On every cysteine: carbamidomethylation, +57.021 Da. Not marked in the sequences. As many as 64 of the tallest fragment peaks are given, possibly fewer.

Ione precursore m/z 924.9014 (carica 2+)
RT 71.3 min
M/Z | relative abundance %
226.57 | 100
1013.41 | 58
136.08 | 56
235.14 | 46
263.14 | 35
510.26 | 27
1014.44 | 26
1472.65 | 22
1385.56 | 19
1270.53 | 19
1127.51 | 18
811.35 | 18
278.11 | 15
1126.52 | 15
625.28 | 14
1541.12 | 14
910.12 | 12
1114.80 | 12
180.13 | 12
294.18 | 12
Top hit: VYNSDGSISDWDSEFK, confident, 99%
Modified residues: none
Elemental formula: C81H113N19O31
Theoretical neutral mass: 1847.7850 Da
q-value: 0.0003
Precursor neutral mass: 1847.788 Da
Peaks accounted for: 136.08 -> immonium Y, 235.14 -> a2, 263.14 -> b2, 278.11 -> internal-YN, 294.18 -> y2, 510.26 -> y4, 625.28 -> y5, 811.35 -> y6, 1013.41 -> y8, 1126.52 -> y9, 1385.56 -> y12, 1472.65 -> y13

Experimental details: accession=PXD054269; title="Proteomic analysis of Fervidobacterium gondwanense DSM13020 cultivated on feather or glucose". organism=Fervidobacterium gondwanense DSM 13020. Sample conditions: strain: DSM 13020; genome: CP126501. Cleavage enzyme: trypsin. The peptides were measured on Orbitrap Exploris 480.